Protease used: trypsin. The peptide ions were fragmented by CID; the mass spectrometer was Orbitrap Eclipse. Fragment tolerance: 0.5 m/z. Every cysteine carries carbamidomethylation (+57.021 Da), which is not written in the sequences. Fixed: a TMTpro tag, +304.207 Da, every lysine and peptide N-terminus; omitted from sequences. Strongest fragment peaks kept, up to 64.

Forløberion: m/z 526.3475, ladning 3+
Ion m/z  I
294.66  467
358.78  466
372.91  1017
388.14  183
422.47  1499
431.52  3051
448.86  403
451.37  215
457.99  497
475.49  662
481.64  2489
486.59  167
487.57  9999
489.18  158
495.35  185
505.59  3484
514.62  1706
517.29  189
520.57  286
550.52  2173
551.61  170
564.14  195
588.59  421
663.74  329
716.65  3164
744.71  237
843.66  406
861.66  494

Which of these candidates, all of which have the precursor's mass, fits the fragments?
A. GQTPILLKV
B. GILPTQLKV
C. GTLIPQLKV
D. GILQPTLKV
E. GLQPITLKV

D = GILQPTLKV. Match counts for b and y ions: 2 for A, 6 for B, 2 for C, 8 for D and 5 for E.

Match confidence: confident
Peak labels: y2+ (550.52); y3+ (663.74); y5+ (861.66); y5++ (431.52); b2+ (475.49); b3+ (588.59); b4+ (716.65); b4++ (358.78); b6++ (457.99); b7++ (514.62); y5-H2O+ (843.66); y5-H2O++ (422.47); b6-H2O++ (448.86); b7-H2O++ (505.59); parent-H2O+++ (520.57); y2+ isotope (551.61)